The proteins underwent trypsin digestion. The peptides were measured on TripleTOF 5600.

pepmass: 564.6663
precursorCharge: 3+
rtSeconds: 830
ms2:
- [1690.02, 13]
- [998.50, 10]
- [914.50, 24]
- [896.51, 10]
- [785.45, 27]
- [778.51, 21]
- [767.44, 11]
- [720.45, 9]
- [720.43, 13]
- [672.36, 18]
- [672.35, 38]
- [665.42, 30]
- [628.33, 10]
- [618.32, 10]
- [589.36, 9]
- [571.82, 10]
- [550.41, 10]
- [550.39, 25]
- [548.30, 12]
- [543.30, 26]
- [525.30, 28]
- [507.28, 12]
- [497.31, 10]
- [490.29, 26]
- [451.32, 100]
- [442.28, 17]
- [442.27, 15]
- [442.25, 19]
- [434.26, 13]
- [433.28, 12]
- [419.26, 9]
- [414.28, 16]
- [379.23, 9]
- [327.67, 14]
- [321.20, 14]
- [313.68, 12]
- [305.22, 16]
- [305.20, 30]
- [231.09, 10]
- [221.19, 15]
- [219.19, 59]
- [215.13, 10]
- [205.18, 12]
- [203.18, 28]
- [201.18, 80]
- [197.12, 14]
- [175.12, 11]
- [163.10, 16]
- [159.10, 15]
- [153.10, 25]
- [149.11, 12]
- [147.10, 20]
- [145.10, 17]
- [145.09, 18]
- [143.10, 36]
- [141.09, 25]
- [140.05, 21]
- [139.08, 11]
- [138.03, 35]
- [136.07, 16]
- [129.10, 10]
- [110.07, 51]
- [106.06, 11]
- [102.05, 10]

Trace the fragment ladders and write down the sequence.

Neutral precursor mass: 1690.977 Da, from m/z 564.6663 at charge 3+.

From a start of water plus a proton (19.018), the y ions read from the C-terminal end:
y1 451.32: +432.30 = K(+304.21)
y2 550.39: +99.07 = V
y3 665.42: +115.03 = D
y4 778.51: +113.09 = L/I
From the last y ion up to MH+: 913.47 = a gap of unknown composition

b series read N-terminus first; origin at a proton (1.007):
b1 442.27: +441.26 = H with the terminal +304.21
b3 672.36: +230.09 = a gap consistent with E + T, or M + V
b4 785.45: +113.09 = L/I
b5 914.50: +129.05 = E

Reading, N- to C-terminus: [iTRAQ8plex]-H(230.09 Da)LELDVK[iTRAQ8plex] (unresolved stretches are given as masses). Mass does not tell L from I, so L stands for either.

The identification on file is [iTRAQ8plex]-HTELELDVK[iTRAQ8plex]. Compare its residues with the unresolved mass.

230.09 = TE (calculated 230.090)
The peptide's calculated mass is 1690.972 Da.

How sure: secure, 99%
Peak annotations: 451.32 = y1 | 665.42 = y3 | 525.30 = b2-H2O | 785.45 = b4 | 550.39 = y2 | 914.50 = b5 | 778.51 = y4 | 672.36 = b3 | 414.28 = a1 | 442.27 = b1 | 327.67 = b3-H2O^2 | 767.44 = b4-H2O